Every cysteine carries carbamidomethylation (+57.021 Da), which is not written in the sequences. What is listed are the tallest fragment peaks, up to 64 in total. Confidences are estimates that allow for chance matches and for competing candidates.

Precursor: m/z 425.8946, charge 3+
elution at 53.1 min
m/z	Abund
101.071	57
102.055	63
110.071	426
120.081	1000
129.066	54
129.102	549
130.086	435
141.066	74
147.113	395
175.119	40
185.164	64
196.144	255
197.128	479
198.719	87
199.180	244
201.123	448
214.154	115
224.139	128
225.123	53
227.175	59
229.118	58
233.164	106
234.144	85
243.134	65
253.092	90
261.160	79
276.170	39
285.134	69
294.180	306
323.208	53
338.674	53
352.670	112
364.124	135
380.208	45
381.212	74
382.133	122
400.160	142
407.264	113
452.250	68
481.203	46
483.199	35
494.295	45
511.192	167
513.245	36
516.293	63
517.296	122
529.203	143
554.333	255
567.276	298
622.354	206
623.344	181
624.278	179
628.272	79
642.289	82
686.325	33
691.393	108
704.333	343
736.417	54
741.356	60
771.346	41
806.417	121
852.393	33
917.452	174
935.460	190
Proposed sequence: QLVEDHFLFK [very strong]
Modified residues: none | Molecular formula: C61H90N14O16 | Share of listed intensity explained: 70% | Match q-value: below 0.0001 | Observed mass: 1274.662 Da | Order not fixed by the main ion series: Q1-V3
Peak identities:
mz,ion
147.11,y1
294.18,y2
407.26,y3
554.33,y4
691.39,y5
806.42,y6
935.46,y7
129.10,y1-18
130.09,y1-17
276.17,y2-18
917.45,y7-18
224.14,b2-18
225.12,b2-17
323.21,b3-18
452.25,b4-18
567.28,b5-18
704.33,b6-18
352.67,b6-18(2+)
852.39,b7-17
101.07,a1
214.15,a2
201.12,int VE-28
229.12,int VE
233.16,int FL-28
253.09,int DH
261.16,int FL
285.13,int HF
364.12,int EDH-18
382.13,int EDH
400.16,int DHF
481.20,int VEDH
513.25,int DHFL
529.20,int EDHF
102.06,imm(E)
110.07,imm(H)
120.08,imm(F)

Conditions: Sample source (organism): Schistosoma mansoni. Recorded for this sample: material: esophageal fragment of adult worm; time: adult, 45 days after mouse infection. The enzyme used for digestion was trypsin. The instrument in this experiment was Q Exactive HF.